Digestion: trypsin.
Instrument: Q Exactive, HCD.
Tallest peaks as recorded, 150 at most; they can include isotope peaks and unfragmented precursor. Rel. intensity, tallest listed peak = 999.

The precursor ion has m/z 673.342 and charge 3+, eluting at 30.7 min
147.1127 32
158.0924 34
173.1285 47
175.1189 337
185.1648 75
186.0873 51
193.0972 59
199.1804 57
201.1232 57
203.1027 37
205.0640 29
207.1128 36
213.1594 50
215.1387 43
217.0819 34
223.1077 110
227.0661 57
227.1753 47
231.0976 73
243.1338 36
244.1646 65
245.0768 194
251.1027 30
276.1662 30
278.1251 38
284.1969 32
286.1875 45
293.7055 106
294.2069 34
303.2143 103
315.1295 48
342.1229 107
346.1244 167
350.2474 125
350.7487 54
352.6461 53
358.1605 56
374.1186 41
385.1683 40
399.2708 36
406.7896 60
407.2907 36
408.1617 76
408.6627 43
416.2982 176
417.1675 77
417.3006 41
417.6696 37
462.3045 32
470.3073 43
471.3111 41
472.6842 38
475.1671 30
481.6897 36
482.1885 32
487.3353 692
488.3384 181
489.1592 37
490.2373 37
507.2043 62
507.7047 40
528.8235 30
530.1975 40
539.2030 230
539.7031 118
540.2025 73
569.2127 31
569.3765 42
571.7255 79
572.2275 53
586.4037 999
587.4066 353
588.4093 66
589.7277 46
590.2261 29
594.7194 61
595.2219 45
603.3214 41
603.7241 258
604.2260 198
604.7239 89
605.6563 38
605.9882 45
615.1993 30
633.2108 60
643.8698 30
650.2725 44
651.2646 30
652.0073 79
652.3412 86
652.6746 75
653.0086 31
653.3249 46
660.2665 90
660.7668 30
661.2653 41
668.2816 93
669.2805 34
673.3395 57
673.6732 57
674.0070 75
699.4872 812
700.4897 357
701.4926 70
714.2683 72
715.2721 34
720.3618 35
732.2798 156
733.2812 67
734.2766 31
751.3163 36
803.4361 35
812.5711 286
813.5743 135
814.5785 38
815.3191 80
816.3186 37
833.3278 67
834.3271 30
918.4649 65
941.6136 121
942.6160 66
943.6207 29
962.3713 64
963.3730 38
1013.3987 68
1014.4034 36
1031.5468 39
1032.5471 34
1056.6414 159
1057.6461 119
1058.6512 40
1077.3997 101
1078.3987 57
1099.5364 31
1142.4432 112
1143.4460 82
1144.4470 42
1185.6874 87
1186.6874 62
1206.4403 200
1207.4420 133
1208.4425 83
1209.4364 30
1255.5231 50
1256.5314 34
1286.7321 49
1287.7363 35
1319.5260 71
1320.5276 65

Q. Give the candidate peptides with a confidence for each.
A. M(ox)GHM(ox)GSVTEDELLVALKR
How sure: 99%

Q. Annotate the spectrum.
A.
158.0924	y1-NH3
173.1285	int VT-CO
175.1189	y1
185.1648	int LV-CO
199.1804	int LL-CO
201.1232	int VT
203.1027	int TE-CO
205.0640	b2
213.1594	int LV
215.1387	int EL-CO
217.0819	int ED-CO
227.0661	int ED-H2O
227.1753	int LL
231.0976	int TE
243.1338	int EL
245.0768	int ED
278.1251	b3-CH4SO
284.1969	int LVA
286.1875	y2-NH3
293.7055	y5²⁺
294.2069	y5²⁺+i
303.2143	y2
342.1229	b3
346.1244	int TED
350.2474	y6²⁺
350.7487	y6²⁺+i
358.1605	int DEL
374.1186	int EDE
399.2708	y3-NH3
406.7896	y7²⁺
407.2907	y7²⁺+i
408.1617	b8-H2O²⁺
408.6627	b8-H2O²⁺+i
416.2982	y3
417.1675	b8²⁺
417.3006	y3+i
417.6696	b8²⁺+i
462.3045	y8-H2O²⁺
470.3073	y4-NH3
472.6842	b9-H2O²⁺
475.1671	int TEDE
481.6897	b9²⁺
482.1885	b9²⁺+i
487.3353	y4
488.3384	y4+i
489.1592	b4
528.8235	y9²⁺
530.1975	b10-H2O²⁺
539.2030	b10²⁺
539.7031	b10²⁺+i
540.2025	b10²⁺+2i
569.2127	b6-CH4SO
569.3765	y5-NH3
586.4037	y5
587.4066	y5+i
588.4093	y5+2i
594.7194	b11-H2O²⁺
595.2219	b11-H2O²⁺+i
603.7241	b11²⁺
604.2260	b11²⁺+i
604.7239	b11²⁺+2i
615.1993	b6-H2O
633.2108	b6
643.8698	y11²⁺
651.2646	b12-H2O²⁺
652.0073	p-CH4SO³⁺
652.3412	p-CH4SO³⁺+i
652.6746	p-CH4SO³⁺+2i
653.0086	p-CH4SO³⁺+3i
660.2665	b12²⁺
660.7668	b12²⁺+i
661.2653	b12²⁺+2i
668.2816	b7-CH4SO
669.2805	b7-CH4SO+i
673.3395	p³⁺
673.6732	p³⁺+i
674.0070	p³⁺+2i
699.4872	y6
700.4897	y6+i
701.4926	y6+2i
714.2683	b7-H2O
715.2721	b7-H2O+i
732.2798	b7
733.2812	b7+i
812.5711	y7
813.5743	y7+i
814.5785	y7+2i
815.3191	b8-H2O
816.3186	b8-H2O+i
833.3278	b8
834.3271	b8+i
941.6136	y8
942.6160	y8+i
943.6207	y8+2i
962.3713	b9
963.3730	b9+i
1013.3987	b10-CH4SO
1014.4034	b10-CH4SO+i
1056.6414	y9
1057.6461	y9+i
1058.6512	y9+2i
1077.3997	b10
1078.3987	b10+i
1142.4432	b11-CH4SO
1143.4460	b11-CH4SO+i
1144.4470	b11-CH4SO+2i
1185.6874	y10
1186.6874	y10+i
1206.4403	b11
1207.4420	b11+i
1208.4425	b11+2i
1209.4364	b11+3i
1255.5231	b12-CH4SO
1256.5314	b12-CH4SO+i
1286.7321	y11
1287.7363	y11+i
1319.5260	b12
1320.5276	b12+i

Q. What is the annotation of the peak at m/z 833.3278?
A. At m/z 833.3278 the ion is b8, which denotes the first 8 residues (MGHMGSVT), charge 1+.

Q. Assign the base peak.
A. Assignment for m/z 586.4037: y5, i.e. the last 5 residues (VALKR), charge 1+.